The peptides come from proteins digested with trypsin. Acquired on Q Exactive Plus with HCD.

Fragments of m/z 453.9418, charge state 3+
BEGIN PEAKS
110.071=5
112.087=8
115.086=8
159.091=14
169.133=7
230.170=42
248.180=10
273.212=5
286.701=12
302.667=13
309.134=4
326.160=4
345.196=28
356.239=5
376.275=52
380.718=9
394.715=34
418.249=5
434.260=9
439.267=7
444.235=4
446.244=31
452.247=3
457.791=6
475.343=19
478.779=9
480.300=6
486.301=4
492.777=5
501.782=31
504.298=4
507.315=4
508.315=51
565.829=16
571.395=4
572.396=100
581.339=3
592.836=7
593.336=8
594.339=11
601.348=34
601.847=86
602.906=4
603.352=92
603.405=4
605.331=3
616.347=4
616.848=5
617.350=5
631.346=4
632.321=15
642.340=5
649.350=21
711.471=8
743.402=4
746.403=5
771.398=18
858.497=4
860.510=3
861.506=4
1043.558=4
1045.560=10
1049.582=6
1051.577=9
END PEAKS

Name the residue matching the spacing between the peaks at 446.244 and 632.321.
The step is 186.077; tryptophan (W) has residue mass 186.079 and matches it.

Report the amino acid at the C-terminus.
The residue is lysine (K).

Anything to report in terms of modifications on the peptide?
Yes: a TMT 6/10/11-plex tag on the N-terminus and a TMT 6/10/11-plex tag on K7.

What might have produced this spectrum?
[+229.1629]-DTWRPVK[+229.1629] (prob. 99%)

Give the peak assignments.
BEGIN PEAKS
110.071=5 ?
112.087=8 imm. R-NH3
115.086=8 ?
159.091=14 imm. W
169.133=7 ?
230.170=42 whole tag
248.180=10 ?
273.212=5 ?
286.701=12 y3^2
302.667=13 ?
309.134=4 ?
326.160=4 ?
345.196=28 b1
356.239=5 y4-NH3^2
376.275=52 y1
380.718=9 ?
394.715=34 b4^2
418.249=5 a2
434.260=9 ?
439.267=7 ?
444.235=4 internal TWR
446.244=31 b2
452.247=3 ?
457.791=6 y5^2
475.343=19 y2
478.779=9 ?
480.300=6 ?
486.301=4 ?
492.777=5 b6^2
501.782=31 ?
504.298=4 ?
507.315=4 ?
508.315=51 y6^2
565.829=16 ?
571.395=4 ?
572.396=100 y3
581.339=3 ?
592.836=7 ?
593.336=8 ?
594.339=11 ?
601.348=34 ?
601.847=86 ?
602.906=4 ?
603.352=92 ?
603.405=4 ?
605.331=3 ?
616.347=4 ?
616.848=5 ?
617.350=5 ?
631.346=4 ?
632.321=15 b3
642.340=5 ?
649.350=21 ?
711.471=8 y4-NH3
743.402=4 ?
746.403=5 ?
771.398=18 b4-NH3
858.497=4 ?
860.510=3 ?
861.506=4 ?
1043.558=4 ?
1045.560=10 ?
1049.582=6 ?
1051.577=9 ?
END PEAKS

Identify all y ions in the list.
y1, y2, y3, y5 and y6.

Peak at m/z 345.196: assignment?
m/z 345.196, ion b1, the first residue (D), charge 1+.

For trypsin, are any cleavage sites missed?
No missed cleavages.